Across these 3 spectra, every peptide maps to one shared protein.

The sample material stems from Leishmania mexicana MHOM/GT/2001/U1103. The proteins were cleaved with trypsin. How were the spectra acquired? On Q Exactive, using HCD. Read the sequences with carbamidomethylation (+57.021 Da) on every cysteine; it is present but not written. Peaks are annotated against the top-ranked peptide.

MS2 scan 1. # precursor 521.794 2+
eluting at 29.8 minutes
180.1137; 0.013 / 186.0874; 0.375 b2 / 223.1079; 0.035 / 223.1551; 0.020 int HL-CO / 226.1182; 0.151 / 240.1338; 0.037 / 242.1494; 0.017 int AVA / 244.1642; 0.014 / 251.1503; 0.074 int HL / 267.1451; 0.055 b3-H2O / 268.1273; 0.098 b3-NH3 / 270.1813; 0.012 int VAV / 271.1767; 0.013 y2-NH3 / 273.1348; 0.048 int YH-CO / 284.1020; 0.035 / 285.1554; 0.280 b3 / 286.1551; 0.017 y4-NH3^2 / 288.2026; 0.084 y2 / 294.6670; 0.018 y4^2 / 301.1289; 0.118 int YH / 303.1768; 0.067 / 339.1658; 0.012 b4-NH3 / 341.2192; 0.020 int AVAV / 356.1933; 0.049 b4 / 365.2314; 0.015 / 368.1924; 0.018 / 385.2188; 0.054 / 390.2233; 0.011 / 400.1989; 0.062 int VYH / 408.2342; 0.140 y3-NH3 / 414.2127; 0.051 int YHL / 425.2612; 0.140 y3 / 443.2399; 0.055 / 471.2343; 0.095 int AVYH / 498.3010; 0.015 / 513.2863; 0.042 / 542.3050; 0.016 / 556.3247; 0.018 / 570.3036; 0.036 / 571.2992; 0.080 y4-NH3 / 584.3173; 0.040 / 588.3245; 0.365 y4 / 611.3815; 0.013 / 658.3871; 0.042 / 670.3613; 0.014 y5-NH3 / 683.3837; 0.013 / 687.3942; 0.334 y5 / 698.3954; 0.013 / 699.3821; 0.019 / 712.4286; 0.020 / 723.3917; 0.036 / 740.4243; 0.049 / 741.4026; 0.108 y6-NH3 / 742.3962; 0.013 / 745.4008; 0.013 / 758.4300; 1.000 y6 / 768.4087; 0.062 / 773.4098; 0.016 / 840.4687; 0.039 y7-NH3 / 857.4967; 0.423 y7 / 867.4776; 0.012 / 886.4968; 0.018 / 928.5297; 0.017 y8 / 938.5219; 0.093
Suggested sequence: NAVAVYHLR
Posterior probability: 0.99

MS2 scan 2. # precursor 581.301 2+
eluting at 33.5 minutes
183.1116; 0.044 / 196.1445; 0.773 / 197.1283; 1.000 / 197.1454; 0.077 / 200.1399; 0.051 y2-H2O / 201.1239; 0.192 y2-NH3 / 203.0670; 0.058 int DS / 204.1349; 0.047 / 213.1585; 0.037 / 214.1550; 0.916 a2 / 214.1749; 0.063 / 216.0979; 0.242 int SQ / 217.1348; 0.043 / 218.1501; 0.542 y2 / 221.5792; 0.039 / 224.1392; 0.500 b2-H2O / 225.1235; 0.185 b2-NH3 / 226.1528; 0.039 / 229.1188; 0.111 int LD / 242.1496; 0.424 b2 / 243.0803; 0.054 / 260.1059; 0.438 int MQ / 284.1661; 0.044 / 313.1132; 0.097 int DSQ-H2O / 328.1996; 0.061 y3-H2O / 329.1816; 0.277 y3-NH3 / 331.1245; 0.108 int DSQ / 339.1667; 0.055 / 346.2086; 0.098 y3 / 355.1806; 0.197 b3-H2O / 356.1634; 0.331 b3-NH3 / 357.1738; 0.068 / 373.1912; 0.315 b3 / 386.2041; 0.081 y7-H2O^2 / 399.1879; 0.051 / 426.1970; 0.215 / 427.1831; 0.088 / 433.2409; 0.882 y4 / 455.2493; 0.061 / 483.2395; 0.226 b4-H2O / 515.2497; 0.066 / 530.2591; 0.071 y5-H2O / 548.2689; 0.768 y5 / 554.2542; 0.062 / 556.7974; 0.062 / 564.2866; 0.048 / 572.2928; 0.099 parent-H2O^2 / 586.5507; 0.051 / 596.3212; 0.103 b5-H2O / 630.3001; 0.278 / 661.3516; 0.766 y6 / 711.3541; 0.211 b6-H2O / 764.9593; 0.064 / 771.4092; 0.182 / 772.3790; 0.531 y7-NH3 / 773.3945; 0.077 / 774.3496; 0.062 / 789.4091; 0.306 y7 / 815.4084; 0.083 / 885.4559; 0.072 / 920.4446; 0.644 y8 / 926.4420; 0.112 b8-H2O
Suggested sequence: QLMQLDSQAK
Posterior probability: 0.99

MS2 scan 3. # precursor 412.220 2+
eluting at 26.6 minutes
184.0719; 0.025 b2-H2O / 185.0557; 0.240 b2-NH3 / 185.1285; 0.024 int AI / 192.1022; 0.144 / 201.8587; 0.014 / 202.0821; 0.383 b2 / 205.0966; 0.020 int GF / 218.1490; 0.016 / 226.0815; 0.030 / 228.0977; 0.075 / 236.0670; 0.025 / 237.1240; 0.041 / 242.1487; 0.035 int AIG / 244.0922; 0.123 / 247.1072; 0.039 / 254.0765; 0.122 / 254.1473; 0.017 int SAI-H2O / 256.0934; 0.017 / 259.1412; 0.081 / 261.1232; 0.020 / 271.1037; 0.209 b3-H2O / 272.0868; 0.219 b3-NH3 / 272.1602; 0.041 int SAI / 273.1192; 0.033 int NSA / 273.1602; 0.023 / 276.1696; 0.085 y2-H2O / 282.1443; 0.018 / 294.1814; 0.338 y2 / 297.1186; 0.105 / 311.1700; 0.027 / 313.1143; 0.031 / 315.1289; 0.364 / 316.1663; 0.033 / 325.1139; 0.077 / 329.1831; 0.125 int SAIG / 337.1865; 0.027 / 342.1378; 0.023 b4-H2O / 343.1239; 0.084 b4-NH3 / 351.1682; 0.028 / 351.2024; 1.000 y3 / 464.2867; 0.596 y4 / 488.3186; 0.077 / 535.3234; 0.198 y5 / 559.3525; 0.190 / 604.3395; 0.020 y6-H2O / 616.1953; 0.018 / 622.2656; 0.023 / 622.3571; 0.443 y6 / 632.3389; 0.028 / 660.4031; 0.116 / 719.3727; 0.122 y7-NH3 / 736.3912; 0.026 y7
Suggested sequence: SNSAIGFK
Posterior probability: 0.99

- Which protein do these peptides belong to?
  Uncharacterized protein (LMXM_27_1220, E9AZ25).

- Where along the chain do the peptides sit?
  QLMQLDSQAK (12-21), SNSAIGFK (150-157), NAVAVYHLR (168-176).

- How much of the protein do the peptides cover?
  27 out of 416 residues (6%).